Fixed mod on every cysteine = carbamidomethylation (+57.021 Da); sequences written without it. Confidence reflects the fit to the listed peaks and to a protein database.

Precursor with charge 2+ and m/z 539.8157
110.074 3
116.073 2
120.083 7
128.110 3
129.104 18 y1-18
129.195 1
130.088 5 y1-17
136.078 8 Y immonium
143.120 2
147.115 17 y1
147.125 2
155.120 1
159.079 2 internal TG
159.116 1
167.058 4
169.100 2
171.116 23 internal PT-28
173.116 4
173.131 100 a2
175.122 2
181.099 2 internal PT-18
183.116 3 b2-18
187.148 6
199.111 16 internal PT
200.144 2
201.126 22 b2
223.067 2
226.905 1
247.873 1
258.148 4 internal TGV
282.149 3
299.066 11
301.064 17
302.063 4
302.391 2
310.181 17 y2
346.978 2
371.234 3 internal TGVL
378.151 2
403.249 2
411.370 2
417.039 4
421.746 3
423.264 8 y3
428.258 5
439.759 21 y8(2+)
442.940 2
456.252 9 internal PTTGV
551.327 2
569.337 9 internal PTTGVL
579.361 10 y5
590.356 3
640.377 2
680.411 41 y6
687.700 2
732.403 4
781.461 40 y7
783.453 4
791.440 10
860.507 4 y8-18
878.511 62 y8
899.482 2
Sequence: SLPTTGVLYK
Match confidence: very high, 99%
Could also be: n/a
Calculated mass: 1077.6070 Da
Mass error: +9.1 ppm
Share of listed intensity explained: 77%
Bond coverage: 7 of 9
Protein: Endoplasmic reticulum lectin 1 (ERLEC1, Q96DZ1)
Protein positions: 53-62
Protein's organism: Homo sapiens
Precursor neutral mass: 1077.617 Da
Residues whose order the peaks leave open: S1-L2, G6-V7

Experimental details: Origin (species): Homo sapiens. Precursors were fragmented using HCD.